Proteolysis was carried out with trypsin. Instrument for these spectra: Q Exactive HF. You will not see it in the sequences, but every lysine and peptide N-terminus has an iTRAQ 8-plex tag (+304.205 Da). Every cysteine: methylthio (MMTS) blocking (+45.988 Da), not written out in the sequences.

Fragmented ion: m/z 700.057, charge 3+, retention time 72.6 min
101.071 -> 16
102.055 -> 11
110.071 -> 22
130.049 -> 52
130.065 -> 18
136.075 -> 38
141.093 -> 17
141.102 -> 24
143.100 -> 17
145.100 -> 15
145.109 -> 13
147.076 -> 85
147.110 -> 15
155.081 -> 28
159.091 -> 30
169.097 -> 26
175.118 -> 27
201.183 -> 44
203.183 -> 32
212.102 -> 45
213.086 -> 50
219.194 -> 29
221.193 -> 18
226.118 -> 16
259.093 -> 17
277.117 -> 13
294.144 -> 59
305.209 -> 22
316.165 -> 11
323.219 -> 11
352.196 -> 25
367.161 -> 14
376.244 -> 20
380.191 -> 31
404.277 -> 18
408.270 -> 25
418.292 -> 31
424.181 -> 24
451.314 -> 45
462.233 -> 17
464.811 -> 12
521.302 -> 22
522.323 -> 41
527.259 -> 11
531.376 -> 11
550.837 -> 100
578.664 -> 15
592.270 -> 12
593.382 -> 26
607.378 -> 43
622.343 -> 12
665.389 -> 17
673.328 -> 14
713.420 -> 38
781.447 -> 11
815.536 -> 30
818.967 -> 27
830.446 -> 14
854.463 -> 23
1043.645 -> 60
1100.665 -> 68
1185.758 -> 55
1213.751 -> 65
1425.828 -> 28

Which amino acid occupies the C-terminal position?
Glutamine, symbol Q.

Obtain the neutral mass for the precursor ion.
2097.149 Da [(m/z − 1.00728) × 3].

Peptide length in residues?
18 amino acid residues.

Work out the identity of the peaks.
147.076  y1
294.144  y2
462.233  y4
673.328  y7
815.536  b5
408.270  b5(2+)
464.811  b6(2+)
1043.645  b7
522.323  b7(2+)
1100.665  b8
550.837  b8(2+)
1213.751  b9
607.378  b9(2+)
1425.828  b11
713.420  b11(2+)
818.967  b14(2+)
130.049  y1-17
277.117  y2-17
781.447  b13-18(2+)
1185.758  a9
141.102  internal PA-28
155.081  internal PG
169.097  internal PA
212.102  internal PGG
213.086  internal PD
226.118  internal GPA
316.165  internal PAF
367.161  internal PDPG
380.191  internal PGGPA
424.181  internal PDPGG
527.259  internal PGGPAF
101.071  imm Q
305.209  whole tag

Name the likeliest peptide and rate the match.
RLVAAIDGLPDPGGPAFQ
P(correct): 99%

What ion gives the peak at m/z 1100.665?
At m/z 1100.665 the ion is b8, which denotes the first 8 residues (RLVAAIDG), charge 1+.

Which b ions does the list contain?
b5, b6, b7, b8, b9, b11 and b14.

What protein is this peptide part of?
TPM domain-containing protein (CFC21_007343, A0A9R1IR92), residues 225 to 242; it is shared, with other genes numbering 1.